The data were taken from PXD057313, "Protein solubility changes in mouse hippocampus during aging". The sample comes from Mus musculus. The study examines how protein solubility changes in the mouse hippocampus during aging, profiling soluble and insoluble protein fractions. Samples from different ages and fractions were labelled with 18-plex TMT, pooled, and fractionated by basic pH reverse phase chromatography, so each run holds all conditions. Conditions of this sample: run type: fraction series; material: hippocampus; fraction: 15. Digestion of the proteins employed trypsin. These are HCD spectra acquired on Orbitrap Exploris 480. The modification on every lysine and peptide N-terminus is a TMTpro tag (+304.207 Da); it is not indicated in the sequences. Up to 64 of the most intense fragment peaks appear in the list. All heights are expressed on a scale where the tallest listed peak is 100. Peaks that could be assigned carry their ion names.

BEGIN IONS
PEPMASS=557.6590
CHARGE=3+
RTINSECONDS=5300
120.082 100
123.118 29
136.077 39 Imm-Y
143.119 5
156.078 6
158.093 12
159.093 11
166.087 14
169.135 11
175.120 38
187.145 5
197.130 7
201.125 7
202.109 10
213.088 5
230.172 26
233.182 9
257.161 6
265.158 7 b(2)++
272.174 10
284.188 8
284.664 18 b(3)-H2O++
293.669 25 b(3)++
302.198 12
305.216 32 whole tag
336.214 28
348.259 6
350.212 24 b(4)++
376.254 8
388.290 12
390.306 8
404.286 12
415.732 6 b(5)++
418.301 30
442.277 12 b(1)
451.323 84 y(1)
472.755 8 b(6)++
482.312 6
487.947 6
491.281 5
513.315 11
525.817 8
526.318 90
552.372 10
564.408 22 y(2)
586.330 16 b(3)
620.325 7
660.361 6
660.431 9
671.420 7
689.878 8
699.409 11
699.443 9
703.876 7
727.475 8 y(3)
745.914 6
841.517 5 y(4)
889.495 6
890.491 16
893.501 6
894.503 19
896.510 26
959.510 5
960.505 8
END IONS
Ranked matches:
  HSGLMNYIK: 0.99
PTMs: only the fixed ones; Formula: C63[13C]14H125N15[15N]4O19S; Calculated monoisotopic mass: 1669.9471 Da; Mass error: +4.8 ppm; Neutral mass: 1669.955 Da; Order not fixed by the main ion series: none